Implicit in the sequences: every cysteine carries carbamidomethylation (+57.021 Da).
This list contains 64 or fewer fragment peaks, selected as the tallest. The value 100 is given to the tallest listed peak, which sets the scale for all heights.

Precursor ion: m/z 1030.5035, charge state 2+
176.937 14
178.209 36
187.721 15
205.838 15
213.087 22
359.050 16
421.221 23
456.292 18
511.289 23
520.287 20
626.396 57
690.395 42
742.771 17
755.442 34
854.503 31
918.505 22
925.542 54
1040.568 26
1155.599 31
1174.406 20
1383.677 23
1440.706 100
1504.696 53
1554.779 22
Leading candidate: VGQTGIGNNDDAVEGIVVM[Oxidation]R
How sure: 0.90
Modifications: oxidation on M19
Chemical formula: C84H142N26O32S
Error: -3.9 ppm
Matched intensity: 73%
Bonds covered: 5 of 19
Protein's organism: Flavobacterium johnsoniae
Residues the ladder does not order: V1-I6, G7-A12, V13-E14, G15-I16, V18-R20
Interpreted peaks:
421.221	y3
456.292	y4-CH4SO
520.287	y4
626.396	y6-CH4SO
690.395	y6
755.442	y7-CH4SO
854.503	y8-CH4SO
918.505	y8
925.542	y9-CH4SO
1040.568	y10-CH4SO
1155.599	y11-CH4SO
1383.677	y13-CH4SO
1440.706	y14-CH4SO
1504.696	y14

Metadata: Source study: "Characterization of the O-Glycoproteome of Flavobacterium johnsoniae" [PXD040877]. Sample source (organism): Flavobacterium johnsoniae UW101. The digest was prepared with trypsin. The instrument used was Orbitrap Fusion Lumos.